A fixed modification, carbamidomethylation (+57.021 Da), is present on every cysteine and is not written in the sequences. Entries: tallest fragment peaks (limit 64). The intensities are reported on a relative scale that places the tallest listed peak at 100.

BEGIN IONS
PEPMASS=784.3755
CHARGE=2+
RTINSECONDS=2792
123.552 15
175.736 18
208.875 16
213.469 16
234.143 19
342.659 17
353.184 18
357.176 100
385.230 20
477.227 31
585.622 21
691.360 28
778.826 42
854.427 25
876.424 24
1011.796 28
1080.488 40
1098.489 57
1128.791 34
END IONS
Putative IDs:
* IDQIEDYTIENSK, 99%
Calculated mass: 1566.7413 Da
Precursor mass error: -3.1 ppm
Observed mass: 1566.736 Da
Stretches of unproven order: I1-Q3, E5-D6, T8-I9, E10-N11, S12-K13
Explained peaks:
- 234.143: y2
- 357.176: b3
- 477.227: y4
- 691.360: y6
- 854.427: y7
- 1080.488: y9-H2O
- 1098.489: y9

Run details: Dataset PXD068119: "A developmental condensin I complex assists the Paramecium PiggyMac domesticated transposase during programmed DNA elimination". In terms of species, the sample is from Paramecium tetraurelia. Peptides were produced with trypsin as the protease. Instrument of acquisition: timsTOF Pro 2.